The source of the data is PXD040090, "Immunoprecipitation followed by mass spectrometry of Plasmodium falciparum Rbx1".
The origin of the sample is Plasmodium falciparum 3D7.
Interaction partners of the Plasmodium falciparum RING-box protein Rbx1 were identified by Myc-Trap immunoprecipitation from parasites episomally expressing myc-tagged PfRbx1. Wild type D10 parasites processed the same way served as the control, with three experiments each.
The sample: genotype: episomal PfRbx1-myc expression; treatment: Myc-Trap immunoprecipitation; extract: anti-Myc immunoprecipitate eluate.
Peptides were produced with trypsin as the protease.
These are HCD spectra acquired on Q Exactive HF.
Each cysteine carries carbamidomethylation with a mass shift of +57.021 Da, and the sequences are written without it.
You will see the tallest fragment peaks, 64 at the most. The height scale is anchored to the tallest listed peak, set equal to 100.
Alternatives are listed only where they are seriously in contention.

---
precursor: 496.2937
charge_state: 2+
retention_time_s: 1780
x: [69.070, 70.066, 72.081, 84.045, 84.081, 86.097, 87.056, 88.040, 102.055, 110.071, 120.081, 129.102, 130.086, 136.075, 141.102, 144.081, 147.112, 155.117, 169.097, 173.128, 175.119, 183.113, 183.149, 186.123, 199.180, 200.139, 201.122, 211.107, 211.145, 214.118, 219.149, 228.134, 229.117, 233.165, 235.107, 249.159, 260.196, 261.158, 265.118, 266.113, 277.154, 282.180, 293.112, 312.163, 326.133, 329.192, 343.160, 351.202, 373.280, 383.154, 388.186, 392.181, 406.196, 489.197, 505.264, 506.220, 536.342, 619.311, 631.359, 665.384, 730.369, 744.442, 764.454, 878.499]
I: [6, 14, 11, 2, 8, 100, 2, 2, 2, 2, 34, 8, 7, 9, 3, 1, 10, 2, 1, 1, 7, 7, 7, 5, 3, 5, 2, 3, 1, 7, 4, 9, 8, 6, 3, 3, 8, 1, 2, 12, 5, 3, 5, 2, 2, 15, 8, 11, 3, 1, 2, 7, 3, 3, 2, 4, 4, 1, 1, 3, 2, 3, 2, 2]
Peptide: INVEYLIK
Estimated confidence: 98%
Chemical formula: C47H78N10O13
Calculated monoisotopic mass: 990.5750 Da
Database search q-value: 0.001
Protein: ATP-dependent RNA helicase, putative (PF3D7_0602100, C6KSM1)
Species: Plasmodium falciparum
Neutral mass: 990.573 Da
Order taken from the database: none
Interpreted peaks: 72.081: V immonium; 84.045: E-H2O immonium; 84.081: K-NH3 immonium; 86.097: L/I immonium; 87.056: N immonium; 102.055: E immonium; 129.102: y1-H2O; 130.086: y1-NH3; 136.075: Y immonium; 147.112: y1; 186.123: internal NV-CO; 200.139: a2; 201.122: internal VE-CO; 211.107: b2-NH3; 214.118: internal NV; 228.134: b2; 229.117: internal VE; 249.159: internal YL-CO; 260.196: y2; 265.118: internal EY-CO; 277.154: internal YL; 293.112: internal EY; 343.160: internal NVE; 373.280: y3; 388.186: internal EYL-H2O; 392.181: internal VEY; 406.196: internal EYL; 505.264: internal VEYL; 506.220: internal NVEY; 536.342: y4; 619.311: b5; 665.384: y5; 764.454: y6; 878.499: y7